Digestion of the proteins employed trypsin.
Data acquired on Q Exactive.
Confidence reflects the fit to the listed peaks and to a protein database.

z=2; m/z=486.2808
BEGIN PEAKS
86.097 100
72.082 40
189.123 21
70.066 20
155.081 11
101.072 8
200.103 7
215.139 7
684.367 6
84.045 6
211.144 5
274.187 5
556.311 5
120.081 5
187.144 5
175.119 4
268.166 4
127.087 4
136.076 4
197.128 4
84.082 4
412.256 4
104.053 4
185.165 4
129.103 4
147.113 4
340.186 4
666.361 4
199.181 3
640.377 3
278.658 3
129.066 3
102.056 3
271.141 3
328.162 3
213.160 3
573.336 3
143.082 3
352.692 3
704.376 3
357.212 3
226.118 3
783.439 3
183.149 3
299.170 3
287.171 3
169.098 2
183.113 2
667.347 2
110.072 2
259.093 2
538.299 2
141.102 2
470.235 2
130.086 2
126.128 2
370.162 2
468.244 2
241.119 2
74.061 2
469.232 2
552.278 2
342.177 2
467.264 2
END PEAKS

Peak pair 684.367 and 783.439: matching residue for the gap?
The interval measures 99.072 and matches valine (V), residue mass 99.068.

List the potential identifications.
LTAAQAQVLG (99%)

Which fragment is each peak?
189.12 y2, 215.14 b2, 357.21 b4, 556.31 b6, 684.37 b7, 783.44 b8, 197.13 b2-H2O, 268.17 b3-H2O, 467.26 b5-H2O, 468.24 b5-NH3, 538.30 b6-H2O, 666.36 b7-H2O, 667.35 b7-NH3, 187.14 a2, 143.08 int(AA), 185.17 int(VL-CO), 200.10 int(AQ), 213.16 int(VL), 271.14 int(AAQ), 299.17 int(AQV), 328.16 int(QAQ), 342.18 int(AAQA), 412.26 int(AQVL), 72.08 immonium V, 74.06 immonium T, 84.05 immonium Q-NH3, 86.10 immonium L/I, 101.07 immonium Q